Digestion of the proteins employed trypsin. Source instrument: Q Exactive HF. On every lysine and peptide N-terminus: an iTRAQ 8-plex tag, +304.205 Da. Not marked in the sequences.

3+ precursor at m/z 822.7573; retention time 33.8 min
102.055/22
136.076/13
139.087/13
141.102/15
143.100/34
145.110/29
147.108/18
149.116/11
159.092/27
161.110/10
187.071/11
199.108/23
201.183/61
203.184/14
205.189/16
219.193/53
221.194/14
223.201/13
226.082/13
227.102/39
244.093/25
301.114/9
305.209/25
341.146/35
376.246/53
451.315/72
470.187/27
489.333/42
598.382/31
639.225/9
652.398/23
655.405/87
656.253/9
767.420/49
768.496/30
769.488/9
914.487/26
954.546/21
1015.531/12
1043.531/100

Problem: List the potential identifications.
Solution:
1. ALYDFEPENEGELGFK - 0.99

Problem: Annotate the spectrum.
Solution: 1043.531 b6, 655.405 y3, 451.315 y1, 376.246 b1, 767.420 b4, 489.333 b2, 227.102 int(EP), 341.146 int(PEN), 598.382 y2, 768.496 y4, 470.187 int(EPEN), 914.487 b5, 305.209 intact tag, 244.093 int(EN), 199.108 int(EP-CO), 652.398 b3, 102.055 immonium E, 954.546 y6, 136.076 immonium Y, 226.082 int(EN-H2O), 1015.531 a6, 187.071 int(EG), 656.253 int(PENEGE), 301.114 int(NEG)

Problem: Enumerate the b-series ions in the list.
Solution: b1, b2, b3, b4, b5 and b6.

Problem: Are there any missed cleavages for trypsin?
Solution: No, none.

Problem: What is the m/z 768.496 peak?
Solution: m/z 768.496 is due to y4, that is, the last 4 residues (LGFK), charge 1+.

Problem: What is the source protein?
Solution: Endophilin-A1-like (A0A3Q1GQP9), residues 296 to 311.